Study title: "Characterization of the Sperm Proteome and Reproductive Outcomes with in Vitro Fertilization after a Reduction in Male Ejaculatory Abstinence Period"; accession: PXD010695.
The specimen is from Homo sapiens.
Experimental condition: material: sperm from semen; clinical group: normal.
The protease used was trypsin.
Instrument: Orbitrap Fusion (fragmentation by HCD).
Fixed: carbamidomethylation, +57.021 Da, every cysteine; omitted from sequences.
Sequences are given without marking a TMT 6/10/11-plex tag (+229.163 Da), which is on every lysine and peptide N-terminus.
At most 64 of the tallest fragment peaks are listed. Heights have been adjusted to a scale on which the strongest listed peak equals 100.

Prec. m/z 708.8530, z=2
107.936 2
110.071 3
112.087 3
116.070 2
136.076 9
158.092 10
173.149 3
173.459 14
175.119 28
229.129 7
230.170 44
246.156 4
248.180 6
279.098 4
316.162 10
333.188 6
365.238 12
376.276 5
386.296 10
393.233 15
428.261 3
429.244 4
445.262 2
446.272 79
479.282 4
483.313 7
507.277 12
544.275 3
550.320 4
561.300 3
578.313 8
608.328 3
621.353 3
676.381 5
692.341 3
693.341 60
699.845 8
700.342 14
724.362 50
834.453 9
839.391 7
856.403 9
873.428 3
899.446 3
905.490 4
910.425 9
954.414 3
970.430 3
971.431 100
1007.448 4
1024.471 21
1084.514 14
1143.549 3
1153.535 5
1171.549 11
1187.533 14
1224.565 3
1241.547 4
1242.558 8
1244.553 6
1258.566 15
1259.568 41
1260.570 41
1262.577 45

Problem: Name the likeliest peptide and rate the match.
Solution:
- YNADYDLSAR (99%)

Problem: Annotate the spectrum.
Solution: 175.12 = y1+, 246.16 = y2+, 333.19 = y3+, 446.27 = y4+, 561.30 = y5+, 724.36 = y6+, 839.39 = y7+, 910.43 = y8+, 1024.47 = y9+, 393.23 = b1+, 507.28 = b2+, 578.31 = b3+, 693.34 = b4+, 856.40 = b5+, 971.43 = b6+, 1084.51 = b7+, 1171.55 = b8+, 158.09 = y1-NH3+, 229.13 = y2-NH3+, 316.16 = y3-NH3+, 428.26 = y4-H2O+, 429.24 = y4-NH3+, 544.28 = y5-NH3+, 1007.45 = y9-NH3+, 1153.54 = b8-H2O+, 1224.57 = b9-H2O+, 365.24 = a1+, 479.28 = a2+, 550.32 = a3+, 1143.55 = a8+, 699.85 = precursor-H2O++, 700.34 = precursor-NH3++, 279.10 = internal-DY, 112.09 = Imm-R-NH3, 136.08 = Imm-Y, 230.17 = whole tag

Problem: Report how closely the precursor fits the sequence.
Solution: Calc. m/z 708.8515, error +2.2 ppm.

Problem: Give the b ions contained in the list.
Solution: b1, b2, b3, b4, b5, b6, b7 and b8.

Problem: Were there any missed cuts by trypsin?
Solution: Missed cleavages: none.

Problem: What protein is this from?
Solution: Metaxin-1 (MTX1, Q13505), residues 228 to 237.